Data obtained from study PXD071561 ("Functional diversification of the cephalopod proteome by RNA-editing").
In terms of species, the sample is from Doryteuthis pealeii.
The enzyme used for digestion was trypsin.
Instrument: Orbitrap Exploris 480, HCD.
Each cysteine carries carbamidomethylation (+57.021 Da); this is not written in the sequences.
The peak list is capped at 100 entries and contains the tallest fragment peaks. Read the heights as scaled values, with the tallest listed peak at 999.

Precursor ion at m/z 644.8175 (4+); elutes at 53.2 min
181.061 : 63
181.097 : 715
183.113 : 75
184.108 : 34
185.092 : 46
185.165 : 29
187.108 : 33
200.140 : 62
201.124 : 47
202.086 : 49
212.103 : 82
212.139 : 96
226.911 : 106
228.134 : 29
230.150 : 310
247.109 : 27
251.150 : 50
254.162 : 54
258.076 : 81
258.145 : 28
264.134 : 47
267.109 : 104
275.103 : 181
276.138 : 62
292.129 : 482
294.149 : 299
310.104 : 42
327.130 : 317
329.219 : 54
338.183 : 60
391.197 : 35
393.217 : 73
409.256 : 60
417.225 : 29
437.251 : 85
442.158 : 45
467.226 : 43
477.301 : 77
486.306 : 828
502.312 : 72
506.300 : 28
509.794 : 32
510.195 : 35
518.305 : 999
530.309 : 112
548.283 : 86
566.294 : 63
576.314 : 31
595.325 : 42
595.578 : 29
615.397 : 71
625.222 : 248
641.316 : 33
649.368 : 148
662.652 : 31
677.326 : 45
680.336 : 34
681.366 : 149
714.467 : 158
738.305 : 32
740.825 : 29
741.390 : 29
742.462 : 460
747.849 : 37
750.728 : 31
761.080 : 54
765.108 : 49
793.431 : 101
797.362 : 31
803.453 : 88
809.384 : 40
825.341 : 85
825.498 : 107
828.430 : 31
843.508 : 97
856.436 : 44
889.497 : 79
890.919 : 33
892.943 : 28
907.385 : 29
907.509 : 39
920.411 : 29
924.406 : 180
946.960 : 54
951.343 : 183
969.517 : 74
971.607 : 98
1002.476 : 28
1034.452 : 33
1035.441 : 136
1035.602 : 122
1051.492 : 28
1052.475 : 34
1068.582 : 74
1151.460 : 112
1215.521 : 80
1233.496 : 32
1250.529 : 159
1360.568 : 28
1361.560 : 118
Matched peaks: 518.305 y8++, 486.306 y8-CH4SO++, 292.129 b2+, 742.462 internal PRYILV, 327.130 internal DPN, 230.150 y2-CH4SO+, 294.149 y2+, 275.103 b2-NH3+, 681.366 y11++, 649.368 y11-CH4SO++, 1035.602 y8+, 530.309 internal PRYI, 971.607 y8-CH4SO+, 437.251 internal VSIH, 1215.521 b10+, 393.217 y3+, 276.138 y2-H2O+, 338.183 internal SIH, 329.219 y3-CH4SO+, 264.134 a2+, 442.158 internal DPND, 467.226 internal SIHE, 510.195 internal HENE, 391.197 b3+, 509.794 y8-NH3++, 662.652 y16+++, 417.225 internal PRY, 506.300 y4+
Assignment: YQVSIHENEDPNDPRYILVM[+15.9949]K [fairly confident]
Modifications: oxidation on M20
Monoisotopic mass: 2575.2377 Da
Cleavages seen: 8 of 20
From protein: Sodium/potassium-transporting ATPase subunit alpha (A4LAB2)
Location: 493-513